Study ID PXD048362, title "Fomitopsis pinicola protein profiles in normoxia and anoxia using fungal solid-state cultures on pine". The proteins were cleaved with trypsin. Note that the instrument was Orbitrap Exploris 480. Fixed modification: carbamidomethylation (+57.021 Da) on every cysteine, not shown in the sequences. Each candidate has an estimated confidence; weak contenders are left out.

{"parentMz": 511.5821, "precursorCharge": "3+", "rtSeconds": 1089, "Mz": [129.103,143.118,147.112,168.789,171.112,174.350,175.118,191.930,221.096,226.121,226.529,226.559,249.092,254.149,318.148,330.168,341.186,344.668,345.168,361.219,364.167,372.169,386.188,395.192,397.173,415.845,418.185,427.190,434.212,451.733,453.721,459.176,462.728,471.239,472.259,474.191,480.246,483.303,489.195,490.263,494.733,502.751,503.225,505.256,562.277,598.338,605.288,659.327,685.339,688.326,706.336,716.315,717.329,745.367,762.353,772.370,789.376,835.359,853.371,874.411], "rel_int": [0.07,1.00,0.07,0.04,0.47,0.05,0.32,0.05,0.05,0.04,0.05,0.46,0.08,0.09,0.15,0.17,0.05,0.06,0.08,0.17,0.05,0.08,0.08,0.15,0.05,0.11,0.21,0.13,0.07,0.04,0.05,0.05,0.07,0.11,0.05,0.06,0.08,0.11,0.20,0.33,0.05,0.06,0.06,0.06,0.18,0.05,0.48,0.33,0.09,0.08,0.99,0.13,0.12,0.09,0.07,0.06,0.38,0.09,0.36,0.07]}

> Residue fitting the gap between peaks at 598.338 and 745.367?
With a residue mass of 147.035, methionine (M) with oxidation matches the gap of 147.029.

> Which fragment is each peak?
659.327,y6
175.118,y1
562.277,y5
330.168,y6^2+
717.329,y13^2+
685.339,y13-CH4SO^2+
745.367,b7
874.411,b8
129.103,a2
434.212,y3
505.256,y4
598.338,b6

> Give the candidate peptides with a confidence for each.
VGDRVAM[+15.9949]EPGAVCR
P(correct): 0.99
Likely also present: GLM[+15.9949]TDESVR (2+, m/z 512.24): b2 171.112, b3 318.148, y3 361.219, y4 490.263, y5 605.288, y6 706.336, y7 853.371